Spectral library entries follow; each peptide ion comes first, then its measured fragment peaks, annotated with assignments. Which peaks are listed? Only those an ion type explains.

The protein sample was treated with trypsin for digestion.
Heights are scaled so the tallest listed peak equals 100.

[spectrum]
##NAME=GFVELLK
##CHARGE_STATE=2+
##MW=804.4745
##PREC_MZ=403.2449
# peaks
[72.081, 35] [immonium V]
[84.045, 5] [immonium E-H2O]
[84.081, 19] [immonium K-NH3]
[86.097, 81] [immonium L/I]
[101.108, 2] [immonium K]
[102.055, 4] [immonium E]
[120.081, 100] [immonium F]
[129.102, 25] [y_1-H2O]
[130.086, 11] [y_1-NH3]
[147.113, 22] [y_1]
[177.102, 76] [a_2]
[201.123, 6] [internal-VE-CO]
[205.097, 17] [b_2]
[215.139, 2] [internal-EL-CO]
[229.118, 11] [internal-VE]
[243.133, 4] [internal-EL]
[260.197, 11] [y_2]
[304.163, 2] [b_3]
[342.202, 16] [internal-VEL]
[373.278, 8] [y_3]
[484.310, 2] [y_4-H2O]
[502.325, 12] [y_4]
[601.392, 22] [y_5]
Match confidence: high

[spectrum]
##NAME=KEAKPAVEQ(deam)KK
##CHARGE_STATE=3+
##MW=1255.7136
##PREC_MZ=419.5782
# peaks
[101.108, 4] [a_1]
[102.055, 2] [immonium E]
[129.102, 100] [y_1-H2O]
[130.086, 12] [y_1-NH3]
[141.102, 1] [internal-PA-CO]
[147.113, 18] [y_1]
[169.097, 2] [internal-PA]
[200.140, 8] [internal-AK]
[229.117, 1] [internal-VE]
[240.134, 11] [b_2-H2O]
[241.118, 5] [b_2-NH3]
[257.198, 2] [y_2-H2O]
[258.145, 2] [b_2]
[269.154, 1] [b_5-NH3++]
[275.208, 9] [y_2]
[277.671, 1] [b_5++]
[304.674, 2] [b_6-NH3++]
[312.155, 1] [b_3-NH3]
[329.181, 4] [b_3]
[354.210, 1] [b_7-NH3++]
[362.721, 1] [b_7++]
[386.238, 2] [y_3-H2O]
[391.720, 2] [y_7-H2O++]
[400.729, 7] [y_7++]
[404.247, 5] [y_3]
[413.573, 7] [p-H2O+++]
[413.905, 25] [p-NH3+++]
[440.251, 2] [b_4-NH3]
[457.276, 6] [b_4]
[464.779, 2] [y_8++]
[491.767, 1] [b_9++]
[500.294, 4] [y_9++]
[515.281, 4] [y_4-H2O]
[526.250, 2] [internal-PAVEQ(deam)]
[533.292, 8] [y_4]
[546.807, 2] [b_10-H2O++]
[547.302, 2] [b_10-NH3++]
[555.814, 13] [b_10++]
[556.309, 14] [y_10-NH3++]
[564.818, 10] [y_10++]
[632.359, 7] [y_5]
[654.344, 5] [internal-PAVEQ(deam)K]
[703.399, 5] [y_6]
[782.435, 2] [y_7-H2O]
[800.452, 17] [y_7]
[853.473, 2] [b_8]
[982.521, 2] [b_9]
Match confidence: very high